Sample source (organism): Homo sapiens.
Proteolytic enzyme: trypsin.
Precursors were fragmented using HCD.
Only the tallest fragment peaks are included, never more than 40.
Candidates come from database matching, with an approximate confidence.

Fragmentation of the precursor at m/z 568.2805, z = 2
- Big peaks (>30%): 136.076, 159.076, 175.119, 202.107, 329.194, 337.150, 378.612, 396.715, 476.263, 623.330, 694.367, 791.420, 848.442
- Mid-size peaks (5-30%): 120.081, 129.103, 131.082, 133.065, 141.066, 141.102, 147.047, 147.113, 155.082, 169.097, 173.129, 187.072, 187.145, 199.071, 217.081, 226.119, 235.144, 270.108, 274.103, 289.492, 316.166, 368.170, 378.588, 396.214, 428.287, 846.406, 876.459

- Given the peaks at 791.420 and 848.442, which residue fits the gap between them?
  The gap equals 57.022 and corresponds to glycine (G), which has a residue mass of 57.021.

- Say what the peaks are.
  F immonium at 120.081 | a2 at 131.082 | b2-H2O at 141.066 | internal PA-CO at 141.102 | internal GP at 155.082 | b2 at 159.076 | internal PA at 169.097 | y1 at 175.119 | internal EG at 187.072 | internal SE-H2O at 199.071 | internal SE at 217.081 | internal GPA at 226.119 | b3-H2O at 270.108 | internal SEG at 274.103 | internal PAF at 316.166 | y3 at 329.194 | y7++ at 396.214 | y4 at 476.263 | y5 at 623.330 | y6 at 694.367 | y7 at 791.420 | y8 at 848.442

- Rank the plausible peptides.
  1. ASEGPAFFPGR, 99%

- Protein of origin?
  Phenylalanine--tRNA ligase beta subunit (FARSB, Q9NSD9), residues 537 to 547.

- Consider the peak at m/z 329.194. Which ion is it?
  Ion: y3. m/z: 329.194. Corresponds to the last 3 residues (PGR), charge 1+.